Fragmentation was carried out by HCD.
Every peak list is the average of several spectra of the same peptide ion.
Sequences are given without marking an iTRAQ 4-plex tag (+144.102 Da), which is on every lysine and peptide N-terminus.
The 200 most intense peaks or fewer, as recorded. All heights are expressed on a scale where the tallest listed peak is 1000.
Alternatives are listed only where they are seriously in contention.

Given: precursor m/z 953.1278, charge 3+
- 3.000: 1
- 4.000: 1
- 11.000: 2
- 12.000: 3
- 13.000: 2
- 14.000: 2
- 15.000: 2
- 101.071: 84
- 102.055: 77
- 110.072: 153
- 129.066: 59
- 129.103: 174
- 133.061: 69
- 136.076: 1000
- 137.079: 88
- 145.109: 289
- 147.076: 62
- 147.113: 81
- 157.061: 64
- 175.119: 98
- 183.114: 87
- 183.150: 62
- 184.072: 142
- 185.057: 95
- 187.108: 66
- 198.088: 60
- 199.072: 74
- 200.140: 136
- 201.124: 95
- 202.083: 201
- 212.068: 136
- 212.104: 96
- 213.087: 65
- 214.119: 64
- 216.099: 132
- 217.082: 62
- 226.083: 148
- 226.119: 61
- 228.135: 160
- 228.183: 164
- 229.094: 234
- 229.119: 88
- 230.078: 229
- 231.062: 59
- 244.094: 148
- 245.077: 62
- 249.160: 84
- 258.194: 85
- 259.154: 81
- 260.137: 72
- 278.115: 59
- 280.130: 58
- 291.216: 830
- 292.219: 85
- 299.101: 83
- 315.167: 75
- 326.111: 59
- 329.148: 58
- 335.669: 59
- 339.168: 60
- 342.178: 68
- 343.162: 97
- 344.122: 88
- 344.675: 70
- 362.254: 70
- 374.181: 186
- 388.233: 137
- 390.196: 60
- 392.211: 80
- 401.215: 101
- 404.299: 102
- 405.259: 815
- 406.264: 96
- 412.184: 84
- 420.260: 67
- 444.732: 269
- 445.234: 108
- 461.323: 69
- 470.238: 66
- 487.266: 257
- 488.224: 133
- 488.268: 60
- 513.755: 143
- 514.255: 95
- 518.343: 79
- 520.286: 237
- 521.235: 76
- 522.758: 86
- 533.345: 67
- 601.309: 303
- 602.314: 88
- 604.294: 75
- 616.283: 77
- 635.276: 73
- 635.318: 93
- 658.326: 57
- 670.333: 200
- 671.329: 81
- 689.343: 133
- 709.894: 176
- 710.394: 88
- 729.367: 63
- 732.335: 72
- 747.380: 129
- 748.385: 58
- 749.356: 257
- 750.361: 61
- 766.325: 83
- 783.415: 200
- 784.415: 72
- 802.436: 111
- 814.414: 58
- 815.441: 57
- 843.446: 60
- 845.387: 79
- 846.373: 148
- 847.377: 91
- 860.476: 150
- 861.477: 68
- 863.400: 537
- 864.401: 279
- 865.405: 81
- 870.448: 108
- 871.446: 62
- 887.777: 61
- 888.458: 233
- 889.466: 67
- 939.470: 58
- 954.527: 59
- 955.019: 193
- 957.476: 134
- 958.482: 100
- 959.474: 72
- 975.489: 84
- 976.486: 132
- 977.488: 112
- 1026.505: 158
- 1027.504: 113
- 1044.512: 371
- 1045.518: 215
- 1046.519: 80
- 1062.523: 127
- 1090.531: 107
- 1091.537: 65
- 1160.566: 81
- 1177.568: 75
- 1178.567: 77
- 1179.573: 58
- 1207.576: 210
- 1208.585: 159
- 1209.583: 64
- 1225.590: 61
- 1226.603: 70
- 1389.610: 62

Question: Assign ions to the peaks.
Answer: 136.076 is Y immonium; 137.079 is Y immonium 13C; 145.109 is tag ion; 183.114 is internal SL-H2O; 184.072 is internal NS-H2O; 200.140 is internal NI-CO; 201.124 is internal SL; 202.083 is internal NS; 228.135 is internal NI; 229.094 is internal NN; 229.119 is internal LD; 230.078 is internal DN; 231.062 is internal DD; 260.137 is b1; 291.216 is y1; 292.219 is y1 13C; 315.167 is internal INS; 342.178 is internal NIN; 343.162 is internal LDN; 344.122 is internal NND; 374.181 is b2; 388.233 is y2-NH3; 405.259 is y2; 406.264 is y2 13C; 470.238 is b3-NH3; 487.266 is b3; 488.268 is b3 13C; 520.286 is y3; 601.309 is b4; 602.314 is b4 13C; 635.318 is y4; 670.333 is b5-H2O; 671.329 is b5-H2O 13C; 732.335 is y5-NH3; 749.356 is y5; 750.361 is y5 13C; 783.415 is b6-H2O; 784.415 is b6-H2O 13C; 845.387 is y6-H2O; 846.373 is y6-NH3; 847.377 is y6-NH3 13C; 863.400 is y6; 864.401 is y6 13C; 865.405 is y6 13C2; 870.448 is b7-H2O; 871.446 is b7-H2O 13C; 888.458 is b7; 889.466 is b7 13C; 957.476 is b8-H2O; 958.482 is b8-H2O 13C; 959.474 is b8-H2O 13C2; 975.489 is b8; 976.486 is y7; 977.488 is y7 13C; 1044.512 is b9-H2O; 1045.518 is b9-H2O 13C; 1046.519 is b9-H2O 13C2; 1062.523 is b9; 1090.531 is y8; 1091.537 is y8 13C; 1177.568 is y9; 1178.567 is y9 13C; 1179.573 is y9 13C2; 1207.576 is b10-H2O; 1208.585 is b10-H2O 13C; 1209.583 is b10-H2O 13C2; 1225.590 is b10; 1226.603 is b10 13C; 1389.610 is y11-NH3

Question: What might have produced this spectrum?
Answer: DNINSLSSSYILDNSNINNDDNK 99%

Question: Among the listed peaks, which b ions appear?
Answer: b1, b2, b3, b4, b7, b8, b9 and b10.